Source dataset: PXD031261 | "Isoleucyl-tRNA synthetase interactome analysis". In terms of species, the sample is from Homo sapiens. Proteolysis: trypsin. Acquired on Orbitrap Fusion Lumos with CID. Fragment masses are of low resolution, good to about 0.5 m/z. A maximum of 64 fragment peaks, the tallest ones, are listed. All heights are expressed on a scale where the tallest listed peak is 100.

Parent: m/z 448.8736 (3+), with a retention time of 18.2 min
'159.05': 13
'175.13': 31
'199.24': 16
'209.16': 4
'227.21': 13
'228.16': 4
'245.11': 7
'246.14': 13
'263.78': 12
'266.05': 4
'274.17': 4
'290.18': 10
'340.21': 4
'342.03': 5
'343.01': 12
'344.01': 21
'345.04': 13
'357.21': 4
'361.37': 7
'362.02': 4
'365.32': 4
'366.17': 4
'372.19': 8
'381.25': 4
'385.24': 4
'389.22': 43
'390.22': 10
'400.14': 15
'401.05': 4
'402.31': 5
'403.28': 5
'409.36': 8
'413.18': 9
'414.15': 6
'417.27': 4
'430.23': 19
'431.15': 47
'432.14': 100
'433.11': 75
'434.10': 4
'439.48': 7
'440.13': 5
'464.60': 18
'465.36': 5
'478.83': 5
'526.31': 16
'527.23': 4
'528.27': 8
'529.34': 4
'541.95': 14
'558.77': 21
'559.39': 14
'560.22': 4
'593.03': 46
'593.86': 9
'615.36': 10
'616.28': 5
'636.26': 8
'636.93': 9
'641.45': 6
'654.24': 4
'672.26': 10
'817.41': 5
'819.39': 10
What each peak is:
175.13  y1
290.18  y2
389.22  y3
526.31  y4
263.78  y4 2+
817.41  y7
409.36  y7 2+
541.95  y9 2+
400.14  b3
615.36  b5
672.26  b6
819.39  b7
478.83  b8 2+
245.11  b2-H2O
654.24  b6-H2O
372.19  a3 or y3-NH3
528.27  b4 or b9 2+
390.22  y3 isotope
401.05  b3 isotope
527.23  y4 isotope
616.28  b5 isotope
Peptide: (fo)-YAHQSGFHVDR
ID confidence: 85%
Elemental formula: C59H81N19O18
Theoretical neutral mass: 1343.6007 Da
Matched intensity: 29%
Cleavages seen: 9 of 10
Organism: Homo sapiens
Residues whose order the peaks leave open: Y1-A2